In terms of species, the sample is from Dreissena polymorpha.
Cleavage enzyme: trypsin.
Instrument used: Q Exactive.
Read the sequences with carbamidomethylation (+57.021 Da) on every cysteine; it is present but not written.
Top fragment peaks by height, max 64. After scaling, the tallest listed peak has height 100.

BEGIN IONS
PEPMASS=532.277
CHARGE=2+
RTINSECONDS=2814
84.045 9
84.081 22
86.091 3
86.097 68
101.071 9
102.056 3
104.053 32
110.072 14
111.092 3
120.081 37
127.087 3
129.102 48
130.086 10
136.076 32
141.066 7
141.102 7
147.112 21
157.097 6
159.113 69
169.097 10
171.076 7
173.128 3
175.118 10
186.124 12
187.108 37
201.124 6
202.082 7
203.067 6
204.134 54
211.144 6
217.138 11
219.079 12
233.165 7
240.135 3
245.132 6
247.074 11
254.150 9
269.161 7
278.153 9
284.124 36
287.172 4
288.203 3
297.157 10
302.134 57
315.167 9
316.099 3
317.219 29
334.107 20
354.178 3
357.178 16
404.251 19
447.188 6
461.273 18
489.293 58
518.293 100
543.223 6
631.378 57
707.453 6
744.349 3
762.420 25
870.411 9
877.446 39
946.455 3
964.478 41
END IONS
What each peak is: {"147.11": "y1 +K", "204.13": "y2 +G", "317.22": "y3 +L", "404.25": "y4 +S", "461.27": "y5 +G", "518.29": "y6 +G", "631.38": "y7 +L", "762.42": "y8 +M", "877.45": "y9 +D", "964.48": "y10 +S", "187.11": "b2 +VS", "302.13": "b3 +D", "129.10": "y1-18", "130.09": "y1-17", "186.12": "y2-18", "169.10": "b2-18", "284.12": "b3-18", "159.11": "a2", "173.13": "internal SL-28", "201.12": "internal SL", "202.08": "internal GGS", "203.07": "internal SD", "217.14": "internal ML-28", "219.08": "internal DM-28", "245.13": "internal ML", "247.07": "internal DM", "315.17": "internal LGGS", "316.10": "internal SDM-18", "334.11": "internal SDM", "447.19": "internal SDML", "84.08": "immonium K-17", "86.10": "immonium L/I", "104.05": "immonium M"}
ID: VSDMLGGSLGK
Estimated probability: 0.99
Mods: none
Chemical formula: C44H78N12O16S
Cleavages seen: 10 of 10
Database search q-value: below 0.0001
Protein match: Dolichyl-diphosphooligosaccharide--protein glycosyltransferase subunit 2 (DPMN_069810, A0A9D3YZQ2)
Taxon: Dreissena polymorpha
Order taken from the database: none